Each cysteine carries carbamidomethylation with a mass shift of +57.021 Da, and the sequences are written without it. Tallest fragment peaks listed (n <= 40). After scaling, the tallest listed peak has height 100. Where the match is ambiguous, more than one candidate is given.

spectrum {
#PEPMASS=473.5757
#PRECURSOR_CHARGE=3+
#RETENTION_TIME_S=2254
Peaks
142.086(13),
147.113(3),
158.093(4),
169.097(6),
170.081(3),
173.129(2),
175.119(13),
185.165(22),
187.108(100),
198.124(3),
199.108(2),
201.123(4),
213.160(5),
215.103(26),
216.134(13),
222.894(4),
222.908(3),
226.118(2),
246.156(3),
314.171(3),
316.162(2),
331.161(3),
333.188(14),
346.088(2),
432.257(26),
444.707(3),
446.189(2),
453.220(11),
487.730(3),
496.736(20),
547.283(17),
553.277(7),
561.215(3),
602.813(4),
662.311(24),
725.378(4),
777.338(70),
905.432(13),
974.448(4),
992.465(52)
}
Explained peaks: 175.119 = y1 | 246.156 = y2 | 333.188 = y3 | 432.257 = y4 | 547.283 = y5 | 662.311 = y6 | 777.338 = y7 | 905.432 = y8 | 453.220 = y8^2 | 992.465 = y9 | 496.736 = y9^2 | 553.277 = y10^2 | 602.813 = y11^2 | 215.103 = b2 | 314.171 = b3 | 158.093 = y1-NH3 | 316.162 = y3-NH3 | 444.707 = y8-NH3^2 | 974.448 = y9-H2O | 487.730 = y9-H2O^2 | 187.108 = a2 | 173.129 = int(IS-CO) | 185.165 = int(VI-CO) | 198.124 = int(SK-H2O) | 201.123 = int(IS) | 213.160 = int(VI) | 216.134 = int(SK) | 331.161 = int(SKD) | 346.088 = int(DDD) | 446.189 = int(SKDD)
Suggested sequence: DVVISKDDDVSAR [confident]
Formula: C58H99N17O24; Bonds covered: 11 of 12; Protein: Gibberellin receptor GID1L3 (KK1_020577, A0A151UAJ0)

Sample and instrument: The material is from Cajanus cajan. Sample conditions: material: leaf. Cleaved with trypsin. The data come from Q Exactive HF.